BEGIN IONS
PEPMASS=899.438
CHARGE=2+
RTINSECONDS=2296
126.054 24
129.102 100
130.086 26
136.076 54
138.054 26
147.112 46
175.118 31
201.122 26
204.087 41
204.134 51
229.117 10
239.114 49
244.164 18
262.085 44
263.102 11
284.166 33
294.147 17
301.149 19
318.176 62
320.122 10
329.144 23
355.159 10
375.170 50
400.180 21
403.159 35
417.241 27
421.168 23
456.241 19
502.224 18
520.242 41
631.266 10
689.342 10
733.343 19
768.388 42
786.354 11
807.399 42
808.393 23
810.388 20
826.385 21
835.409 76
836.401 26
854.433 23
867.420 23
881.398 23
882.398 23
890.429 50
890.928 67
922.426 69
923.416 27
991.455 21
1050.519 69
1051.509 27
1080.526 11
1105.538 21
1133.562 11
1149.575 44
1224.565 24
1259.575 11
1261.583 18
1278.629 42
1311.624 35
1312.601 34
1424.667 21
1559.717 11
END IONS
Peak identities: 147.112 y1 +K; 204.134 y2 +G; 318.176 y3 +N; 417.241 y4 +V; 807.399 y8; 922.426 y9 +D; 1050.519 y10 +K; 1149.575 y11 +V; 1278.629 y12 +E; 689.342 y13^2 +V; 768.388 y15^2 +GT; 263.102 b2 +FD; 320.122 b3 +G; 421.168 b4 +T; 520.242 b5 +V; 991.455 b9; 826.385 b16^2; 129.102 y1-H2O; 130.086 y1-NH3; 301.149 y3-NH3; 733.343 y7-NH3; 1261.583 y12-NH3; 403.159 b4-H2O; 502.224 b5-H2O; 631.266 b6-H2O; 890.429 precursor-H2O^2; 890.928 precursor-NH3^2; 201.122 internal TV; 229.117 internal VE; 400.180 internal EVNG
ID: FDGTVEVKDGGFEVNGK - near certain, 99%
Mods: none
Chemical formula: C79H120N20O28
Monoisotopic mass: 1796.8581 Da
Cleavages seen: 12 of 16
Precursor neutral mass: 1796.861 Da

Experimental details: Digestion enzyme: trypsin.